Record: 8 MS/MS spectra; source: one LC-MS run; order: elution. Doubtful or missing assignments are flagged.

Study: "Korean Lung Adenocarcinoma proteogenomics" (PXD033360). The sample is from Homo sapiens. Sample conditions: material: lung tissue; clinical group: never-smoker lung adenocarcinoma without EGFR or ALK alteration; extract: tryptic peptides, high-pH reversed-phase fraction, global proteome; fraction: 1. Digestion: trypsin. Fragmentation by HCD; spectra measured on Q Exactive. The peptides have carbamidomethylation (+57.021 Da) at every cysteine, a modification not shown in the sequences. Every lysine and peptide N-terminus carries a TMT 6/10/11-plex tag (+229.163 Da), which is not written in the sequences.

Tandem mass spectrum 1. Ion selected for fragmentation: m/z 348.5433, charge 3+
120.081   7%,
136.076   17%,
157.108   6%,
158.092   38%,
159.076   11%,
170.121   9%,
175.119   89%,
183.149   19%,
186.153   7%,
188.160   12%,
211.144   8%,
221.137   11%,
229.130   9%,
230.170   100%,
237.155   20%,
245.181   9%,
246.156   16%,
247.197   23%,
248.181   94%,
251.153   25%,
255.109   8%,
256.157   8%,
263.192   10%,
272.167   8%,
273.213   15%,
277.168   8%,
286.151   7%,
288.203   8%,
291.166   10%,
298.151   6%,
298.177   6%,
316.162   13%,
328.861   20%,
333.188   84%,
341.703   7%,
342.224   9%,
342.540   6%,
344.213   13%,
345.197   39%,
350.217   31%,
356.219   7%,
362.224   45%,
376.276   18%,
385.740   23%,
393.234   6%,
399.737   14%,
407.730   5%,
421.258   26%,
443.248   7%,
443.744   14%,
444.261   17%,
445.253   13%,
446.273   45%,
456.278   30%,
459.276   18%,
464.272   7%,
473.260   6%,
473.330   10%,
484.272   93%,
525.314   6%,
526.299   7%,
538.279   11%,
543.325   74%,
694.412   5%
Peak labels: {"230.170": "cleaved tag", "484.272": "b2-NH3+", "175.119": "y1+", "333.188": "y3+", "543.325": "y5+", "446.273": "y4+", "345.197": "b1+", "158.092": "y1-NH3+", "350.217": "y6++", "251.153": "b2++", "183.149": "int(PL-CO)", "246.156": "y2+", "399.737": "b5++", "316.162": "y3-NH3+", "159.076": "int(SA)", "291.166": "b3-NH3++", "229.130": "y2-NH3+", "272.167": "y5++", "211.144": "int(PL)", "341.703": "y6-NH3++", "526.299": "y5-NH3+", "356.219": "b4++", "298.177": "int(PLS)", "342.540": "p-H2O+++", "525.314": "y5-H2O+", "157.108": "y1-H2O+", "694.412": "b4-NH3+"}
First choice: DRPLSAR
Conf.: secure, 99%
Share of listed intensity explained: 57% | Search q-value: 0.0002 | Protein's organism: Homo sapiens | Order taken from the database: none

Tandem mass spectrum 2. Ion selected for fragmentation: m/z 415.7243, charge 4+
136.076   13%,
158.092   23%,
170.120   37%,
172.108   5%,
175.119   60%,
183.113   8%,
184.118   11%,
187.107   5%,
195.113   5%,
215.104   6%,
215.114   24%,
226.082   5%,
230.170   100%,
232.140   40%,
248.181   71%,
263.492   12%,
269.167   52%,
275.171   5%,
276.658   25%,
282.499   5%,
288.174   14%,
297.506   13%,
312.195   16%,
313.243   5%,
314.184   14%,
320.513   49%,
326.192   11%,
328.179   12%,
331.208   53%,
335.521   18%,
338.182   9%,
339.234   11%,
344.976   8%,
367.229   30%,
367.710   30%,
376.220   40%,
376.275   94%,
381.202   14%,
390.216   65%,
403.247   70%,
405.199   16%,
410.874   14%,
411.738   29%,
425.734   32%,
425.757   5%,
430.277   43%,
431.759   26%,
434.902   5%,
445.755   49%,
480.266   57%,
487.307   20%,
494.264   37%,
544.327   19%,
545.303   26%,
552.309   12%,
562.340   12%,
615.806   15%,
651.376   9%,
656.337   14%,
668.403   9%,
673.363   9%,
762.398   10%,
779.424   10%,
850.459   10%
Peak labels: {"230.170": "cleaved tag", "390.216": "b4++", "175.119": "y1+", "331.208": "y3+", "430.277": "y4+", "232.140": "y2+", "494.264": "b6++", "425.734": "b5++", "545.303": "y5+", "215.114": "y2-NH3+", "158.092": "y1-NH3+", "615.806": "b8++", "410.874": "b8+++", "656.337": "y6-NH3+", "314.184": "y3-NH3+", "136.076": "immonium Y", "328.179": "y6-H2O++", "762.398": "b4-NH3+", "850.459": "b5+", "779.424": "b4+", "673.363": "y6+", "275.171": "b2++"}
First choice: YRTEAHQDVVGR
Conf.: secure, 99%
Share of listed intensity explained: 40% | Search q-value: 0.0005 | Protein's organism: Homo sapiens | Order taken from the database: Y1-R2, T3-E4

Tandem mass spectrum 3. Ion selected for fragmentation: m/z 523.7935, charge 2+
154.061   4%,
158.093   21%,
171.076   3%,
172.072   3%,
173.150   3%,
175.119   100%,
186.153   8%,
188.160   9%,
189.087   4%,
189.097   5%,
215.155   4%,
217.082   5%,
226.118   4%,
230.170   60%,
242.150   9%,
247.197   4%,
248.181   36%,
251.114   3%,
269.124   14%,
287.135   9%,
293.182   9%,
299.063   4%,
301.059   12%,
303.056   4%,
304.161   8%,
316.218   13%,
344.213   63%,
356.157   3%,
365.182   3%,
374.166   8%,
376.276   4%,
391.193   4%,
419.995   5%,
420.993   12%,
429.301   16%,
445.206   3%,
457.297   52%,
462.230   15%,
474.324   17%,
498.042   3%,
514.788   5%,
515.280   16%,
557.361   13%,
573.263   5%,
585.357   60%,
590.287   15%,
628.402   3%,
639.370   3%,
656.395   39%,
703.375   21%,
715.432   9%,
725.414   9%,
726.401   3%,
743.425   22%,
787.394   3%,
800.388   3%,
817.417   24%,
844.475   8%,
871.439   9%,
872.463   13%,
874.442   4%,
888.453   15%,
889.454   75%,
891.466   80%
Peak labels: {"175.119": "y1+", "344.213": "b1+", "230.170": "cleaved tag", "585.357": "b3+", "457.297": "b2+", "656.395": "b4+", "743.425": "b5+", "158.093": "y1-NH3+", "703.375": "y6+", "515.280": "p-NH3++", "429.301": "a2+", "462.230": "y4+", "590.287": "y5+", "316.218": "a1+", "557.361": "a3+", "872.463": "b6+", "287.135": "y2-NH3+", "715.432": "a5+", "725.414": "b5-H2O+", "242.150": "int(IQ)", "374.166": "y3-NH3+", "844.475": "a6+", "304.161": "y2+", "573.263": "y5-NH3+", "514.788": "p-H2O++", "217.082": "int(SE)", "189.087": "int(SE-CO)", "391.193": "y3+", "726.401": "b5-NH3+", "445.206": "y4-NH3+", "639.370": "b4-NH3+", "628.402": "a4+"}
First choice: NIQASER
Conf.: secure, 99%
Share of listed intensity explained: 62% | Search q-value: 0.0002 | Protein's organism: Homo sapiens | Order taken from the database: none

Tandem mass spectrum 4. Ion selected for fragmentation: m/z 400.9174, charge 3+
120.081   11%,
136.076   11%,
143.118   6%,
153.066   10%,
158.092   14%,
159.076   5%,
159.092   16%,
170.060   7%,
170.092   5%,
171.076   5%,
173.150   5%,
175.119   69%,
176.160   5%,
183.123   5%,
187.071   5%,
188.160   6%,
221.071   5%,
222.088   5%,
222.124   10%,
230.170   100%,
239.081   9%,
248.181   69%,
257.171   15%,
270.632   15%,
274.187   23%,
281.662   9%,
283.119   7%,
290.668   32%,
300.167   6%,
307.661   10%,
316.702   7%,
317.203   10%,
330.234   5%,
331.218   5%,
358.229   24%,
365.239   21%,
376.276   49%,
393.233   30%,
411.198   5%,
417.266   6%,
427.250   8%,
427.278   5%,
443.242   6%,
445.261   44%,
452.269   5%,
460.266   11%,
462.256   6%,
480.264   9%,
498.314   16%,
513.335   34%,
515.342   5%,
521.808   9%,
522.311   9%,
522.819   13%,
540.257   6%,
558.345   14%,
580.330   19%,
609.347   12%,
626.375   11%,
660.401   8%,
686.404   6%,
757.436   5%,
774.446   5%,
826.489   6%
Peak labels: {"230.170": "cleaved tag", "175.119": "y1+", "445.261": "b2+", "358.229": "b1+", "498.314": "y4-NH3+", "158.092": "y1-NH3+", "558.345": "b3+", "626.375": "y5-NH3+", "427.250": "b2-H2O+", "826.489": "y7-NH3+", "417.266": "a2+", "686.404": "b4+", "427.278": "y3-NH3+", "757.436": "b5+", "330.234": "a1+", "331.218": "y2+", "515.342": "y4+"}
First choice: QSLQALRR
Conf.: secure, 99%
Share of listed intensity explained: 37% | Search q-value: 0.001 | Protein's organism: Homo sapiens | Order taken from the database: none

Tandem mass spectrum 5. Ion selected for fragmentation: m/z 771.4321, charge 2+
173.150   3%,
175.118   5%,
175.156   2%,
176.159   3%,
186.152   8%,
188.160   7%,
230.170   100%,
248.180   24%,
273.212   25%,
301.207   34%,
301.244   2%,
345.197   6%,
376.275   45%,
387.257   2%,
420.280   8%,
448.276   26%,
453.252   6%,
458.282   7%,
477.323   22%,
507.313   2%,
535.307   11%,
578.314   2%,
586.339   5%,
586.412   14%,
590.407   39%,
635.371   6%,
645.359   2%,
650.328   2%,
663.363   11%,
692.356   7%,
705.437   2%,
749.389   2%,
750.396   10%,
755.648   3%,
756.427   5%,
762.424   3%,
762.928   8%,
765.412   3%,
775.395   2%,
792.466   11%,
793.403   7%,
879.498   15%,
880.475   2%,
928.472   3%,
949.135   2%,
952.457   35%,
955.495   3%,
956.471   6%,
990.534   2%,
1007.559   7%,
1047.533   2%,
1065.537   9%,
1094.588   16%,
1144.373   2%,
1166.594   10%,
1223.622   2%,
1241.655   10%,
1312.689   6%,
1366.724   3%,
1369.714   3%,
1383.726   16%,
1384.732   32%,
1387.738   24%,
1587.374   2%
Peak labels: {"230.170": "cleaved tag", "376.275": "y1+", "590.407": "y3+", "952.457": "b7+", "301.207": "b1+", "448.276": "b2+", "273.212": "a1+", "477.323": "y2+", "1094.588": "y8+", "879.498": "y6+", "535.307": "b3+", "663.363": "b4+", "792.466": "y5+", "1166.594": "b9+", "1241.655": "y9+", "750.396": "b5+", "1065.537": "b8+", "420.280": "a2+", "1007.559": "y7+", "635.371": "a4+", "762.424": "p-H2O++", "507.313": "a3+", "705.437": "y4+", "1047.533": "b8-H2O+", "990.534": "y7-NH3+", "645.359": "b4-H2O+"}
First choice: AFSQSSDLTK
Conf.: secure, 99%
Share of listed intensity explained: 66% | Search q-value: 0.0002 | Protein's organism: Homo sapiens | Order taken from the database: none

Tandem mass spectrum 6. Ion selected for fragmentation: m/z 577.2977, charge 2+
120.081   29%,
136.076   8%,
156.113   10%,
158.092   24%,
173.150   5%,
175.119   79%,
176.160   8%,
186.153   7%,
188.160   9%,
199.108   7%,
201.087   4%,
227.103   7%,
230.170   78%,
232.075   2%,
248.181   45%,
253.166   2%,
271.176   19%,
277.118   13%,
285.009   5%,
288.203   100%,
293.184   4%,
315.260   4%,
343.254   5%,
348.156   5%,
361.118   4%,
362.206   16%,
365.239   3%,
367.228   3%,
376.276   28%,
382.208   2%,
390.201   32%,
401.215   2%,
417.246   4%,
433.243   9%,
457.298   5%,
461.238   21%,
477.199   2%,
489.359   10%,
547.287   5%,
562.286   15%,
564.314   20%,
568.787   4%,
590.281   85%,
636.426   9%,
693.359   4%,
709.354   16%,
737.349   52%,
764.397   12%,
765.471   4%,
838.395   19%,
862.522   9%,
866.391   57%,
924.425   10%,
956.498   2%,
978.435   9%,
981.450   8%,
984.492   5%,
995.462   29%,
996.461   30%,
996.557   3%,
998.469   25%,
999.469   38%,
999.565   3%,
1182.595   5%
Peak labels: {"288.203": "y2+", "590.281": "b3+", "175.119": "y1+", "230.170": "cleaved tag", "866.391": "b5+", "737.349": "b4+", "390.201": "b1+", "120.081": "immonium F", "158.092": "y1-NH3+", "461.238": "b2+", "564.314": "y4+", "838.395": "a5+", "271.176": "y2-NH3+", "362.206": "a1+", "709.354": "a4+", "562.286": "a3+", "277.118": "int(EF)", "764.397": "y6+", "433.243": "a2+", "547.287": "y4-NH3+", "348.156": "int(AEF)", "568.787": "p-NH3++", "417.246": "y3+", "693.359": "y5+", "201.087": "int(AE)", "477.199": "int(AEFE)"}
First choice: CAEFELR
Conf.: secure, 99%
Share of listed intensity explained: 66% | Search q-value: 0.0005 | Protein's organism: Homo sapiens | Order taken from the database: none

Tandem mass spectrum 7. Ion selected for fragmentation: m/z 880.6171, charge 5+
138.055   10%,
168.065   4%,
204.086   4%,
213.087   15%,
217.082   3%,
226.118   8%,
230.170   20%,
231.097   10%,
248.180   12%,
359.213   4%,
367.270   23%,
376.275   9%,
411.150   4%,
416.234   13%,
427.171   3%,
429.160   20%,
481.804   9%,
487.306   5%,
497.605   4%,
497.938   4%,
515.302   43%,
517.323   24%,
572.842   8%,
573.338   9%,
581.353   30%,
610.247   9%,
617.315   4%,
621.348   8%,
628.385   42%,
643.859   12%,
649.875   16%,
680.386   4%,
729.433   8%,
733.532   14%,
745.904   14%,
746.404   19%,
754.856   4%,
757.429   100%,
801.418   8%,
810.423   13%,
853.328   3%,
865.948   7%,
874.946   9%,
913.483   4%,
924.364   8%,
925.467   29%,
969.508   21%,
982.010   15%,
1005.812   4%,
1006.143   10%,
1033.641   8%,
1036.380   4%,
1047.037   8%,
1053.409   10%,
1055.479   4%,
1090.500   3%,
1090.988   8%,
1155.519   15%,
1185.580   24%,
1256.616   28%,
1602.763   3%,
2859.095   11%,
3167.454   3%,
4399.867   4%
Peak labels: {"757.429": "b5+", "515.302": "b3+", "628.385": "b4+", "581.353": "y6++", "1256.616": "b10+", "517.323": "y5++", "1185.580": "b9+", "367.270": "y2++", "969.508": "b7+", "429.160": "int(PDTD)", "230.170": "cleaved tag", "213.087": "int(PD)", "733.532": "y2+", "416.234": "b2+", "231.097": "int(TE)", "573.338": "y6-NH3++ 13C", "376.275": "y1+", "481.804": "y4++", "572.842": "y6-NH3++", "226.118": "int(PQ)", "1033.641": "y5+", "729.433": "a5+", "487.306": "a3+", "359.213": "b1+", "217.082": "int(DT)"}
First choice: EGVIEPDTDAPQEMGDENAEITEEM(+15.99)M(+15.99)DQANDKK
Conf.: outside chance, 35%
Not ruled out: EGVIEPDTDAPQEM(+15.99)GDENAEITEEMM(+15.99)DQANDKK (outside chance, 30%); EGVIEPDTDAPQEM(+15.99)GDENAEITEEM(+15.99)MDQANDKK (outside chance, 25%)
Too few site-determining ions to place the modification firmly.
Protein's organism: Homo sapiens

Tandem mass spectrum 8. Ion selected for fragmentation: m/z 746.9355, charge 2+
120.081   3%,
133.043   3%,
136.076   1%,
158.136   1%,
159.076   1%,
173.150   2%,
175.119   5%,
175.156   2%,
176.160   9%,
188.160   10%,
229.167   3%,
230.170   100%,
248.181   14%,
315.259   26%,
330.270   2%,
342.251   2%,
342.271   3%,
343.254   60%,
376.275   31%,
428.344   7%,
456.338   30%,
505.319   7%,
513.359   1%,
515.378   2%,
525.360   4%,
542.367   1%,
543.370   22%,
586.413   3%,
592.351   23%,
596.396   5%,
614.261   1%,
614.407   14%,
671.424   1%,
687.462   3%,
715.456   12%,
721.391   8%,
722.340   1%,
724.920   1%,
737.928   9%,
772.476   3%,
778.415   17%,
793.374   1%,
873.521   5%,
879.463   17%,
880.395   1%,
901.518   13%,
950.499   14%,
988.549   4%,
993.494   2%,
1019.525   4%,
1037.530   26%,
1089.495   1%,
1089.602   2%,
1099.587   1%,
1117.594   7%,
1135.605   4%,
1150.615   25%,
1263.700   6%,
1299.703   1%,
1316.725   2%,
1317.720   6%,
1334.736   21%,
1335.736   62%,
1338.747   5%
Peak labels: {"230.170": "cleaved tag", "343.254": "b1+", "376.275": "y1+", "456.338": "b2+", "315.259": "a1+", "1037.530": "y8+", "1150.615": "y9+", "592.351": "y3+", "543.370": "b3+", "879.463": "y6+", "778.415": "y5+", "614.407": "b4+", "950.499": "y7+", "901.518": "b7+", "715.456": "b5+", "737.928": "p-H2O++", "721.391": "y4+", "505.319": "y2+", "1117.594": "b9+", "428.344": "a2+", "873.521": "a7+", "596.396": "b4-H2O+", "988.549": "b8+", "1019.525": "y8-H2O+", "525.360": "b3-H2O+", "586.413": "a4+", "687.462": "a5+", "772.476": "b6+", "1089.602": "a9+", "515.378": "a3+", "159.076": "int(SA)", "1099.587": "b9-H2O+"}
First choice: LLSATGESEK
Conf.: secure, 99%
Share of listed intensity explained: 74% | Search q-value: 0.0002 | Protein's organism: Homo sapiens | Order taken from the database: none